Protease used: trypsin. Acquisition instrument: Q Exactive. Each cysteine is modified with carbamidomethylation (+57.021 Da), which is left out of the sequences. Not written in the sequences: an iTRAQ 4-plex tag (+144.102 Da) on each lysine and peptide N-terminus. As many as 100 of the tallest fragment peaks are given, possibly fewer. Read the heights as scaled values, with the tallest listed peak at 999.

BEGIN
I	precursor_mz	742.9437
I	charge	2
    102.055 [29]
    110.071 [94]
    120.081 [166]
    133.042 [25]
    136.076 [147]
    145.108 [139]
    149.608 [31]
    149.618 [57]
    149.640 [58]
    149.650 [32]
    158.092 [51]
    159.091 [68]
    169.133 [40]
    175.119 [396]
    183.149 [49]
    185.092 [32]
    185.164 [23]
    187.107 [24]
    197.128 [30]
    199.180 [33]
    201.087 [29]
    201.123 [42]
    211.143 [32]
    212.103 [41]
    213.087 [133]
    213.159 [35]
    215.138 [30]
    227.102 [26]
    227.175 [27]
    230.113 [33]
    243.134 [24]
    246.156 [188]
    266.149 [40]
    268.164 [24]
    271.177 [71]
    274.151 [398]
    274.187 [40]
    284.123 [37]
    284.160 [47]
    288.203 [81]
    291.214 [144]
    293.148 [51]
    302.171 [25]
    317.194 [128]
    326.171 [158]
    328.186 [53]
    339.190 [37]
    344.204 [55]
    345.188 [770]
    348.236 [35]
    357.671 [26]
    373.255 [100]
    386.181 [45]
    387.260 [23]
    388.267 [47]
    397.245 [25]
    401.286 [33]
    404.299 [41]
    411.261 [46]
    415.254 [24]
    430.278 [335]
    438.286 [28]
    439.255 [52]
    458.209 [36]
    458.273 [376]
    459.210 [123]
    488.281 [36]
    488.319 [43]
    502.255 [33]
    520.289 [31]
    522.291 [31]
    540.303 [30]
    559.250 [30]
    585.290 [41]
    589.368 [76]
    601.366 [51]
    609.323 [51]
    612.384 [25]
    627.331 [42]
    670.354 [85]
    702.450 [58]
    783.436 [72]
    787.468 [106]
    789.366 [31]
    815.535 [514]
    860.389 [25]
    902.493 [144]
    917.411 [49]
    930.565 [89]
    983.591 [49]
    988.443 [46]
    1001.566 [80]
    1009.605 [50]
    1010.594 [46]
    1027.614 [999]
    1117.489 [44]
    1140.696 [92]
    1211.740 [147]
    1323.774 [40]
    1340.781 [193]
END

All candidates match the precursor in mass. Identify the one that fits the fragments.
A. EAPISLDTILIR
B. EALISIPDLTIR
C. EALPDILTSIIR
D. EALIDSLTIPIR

Answer: C
Matches (b and y ions) = 8 for A, 8 for B, 16 for C and 8 for D.

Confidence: firm
Fragment annotation: [(102.055, "E immonium"), (145.108, "whole tag"), (158.092, "y1-NH3+"), (175.119, "y1+"), (183.149, "int(LP-CO)"), (185.092, "int(PD-CO)"), (197.128, "int(LT-H2O)"), (199.180, "int(IL-CO)"), (201.123, "int(SI)"), (211.143, "int(LP)"), (213.087, "int(PD)"), (215.138, "int(LT)"), (227.175, "int(IL)"), (246.156, "a1+"), (271.177, "y2-NH3+"), (274.151, "b1+"), (284.160, "int(LTS-H2O)"), (288.203, "y2+"), (302.171, "int(LTS)"), (317.194, "a2+"), (326.171, "int(LPD)"), (345.188, "b2+"), (401.286, "y3+"), (415.254, "int(ILTS)"), (430.278, "a3+"), (439.255, "int(LPDI)"), (458.273, "b3+"), (488.319, "y4+"), (540.303, "int(PDILT)"), (589.368, "y5+"), (627.331, "int(PDILTS)"), (670.354, "b5+"), (702.450, "y6+"), (783.436, "b6+"), (815.535, "y7+"), (930.565, "y8+"), (1009.605, "y9-H2O+"), (1010.594, "y9-NH3+"), (1027.614, "y9+"), (1140.696, "y10+"), (1211.740, "y11+")]